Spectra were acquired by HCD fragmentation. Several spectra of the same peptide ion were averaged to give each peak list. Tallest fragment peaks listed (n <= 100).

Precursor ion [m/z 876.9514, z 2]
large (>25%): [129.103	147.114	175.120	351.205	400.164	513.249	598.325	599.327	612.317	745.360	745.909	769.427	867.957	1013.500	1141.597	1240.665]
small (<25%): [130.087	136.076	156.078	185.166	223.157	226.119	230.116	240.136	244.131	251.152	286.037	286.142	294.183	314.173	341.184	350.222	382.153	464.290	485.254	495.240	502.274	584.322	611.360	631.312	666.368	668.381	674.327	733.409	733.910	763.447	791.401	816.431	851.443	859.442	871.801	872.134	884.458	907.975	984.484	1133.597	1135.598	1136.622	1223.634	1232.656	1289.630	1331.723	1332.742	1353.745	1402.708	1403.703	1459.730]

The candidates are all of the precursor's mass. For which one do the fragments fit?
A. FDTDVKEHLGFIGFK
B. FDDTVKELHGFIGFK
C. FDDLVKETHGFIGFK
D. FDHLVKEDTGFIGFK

Option D, FDHLVKEDTGFIGFK.

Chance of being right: 0.99
Annotation: 147.114 (y1), 294.183 (y2), 351.205 (y3), 464.290 (y4), 611.360 (y5), 668.381 (y6), 769.427 (y7), 884.458 (y8), 1013.500 (y9), 1141.597 (y10), 1240.665 (y11), 1353.745 (y12), 745.909 (y13^2), 400.164 (b3), 513.249 (b4), 612.317 (b5), 984.484 (b8), 1289.630 (b11), 1402.708 (b12), 1459.730 (b13), 129.103 (y1-H2O), 130.087 (y1-NH3), 1223.634 (y11-NH3), 382.153 (b3-H2O), 495.240 (b4-H2O), 851.443 (b7-H2O), 485.254 (a4), 584.322 (a5), 867.957 (precursor-H2O^2), 223.157 (internal HL-CO), 251.152 (internal HL), 350.222 (internal HLV), 1403.703 (b12 13C)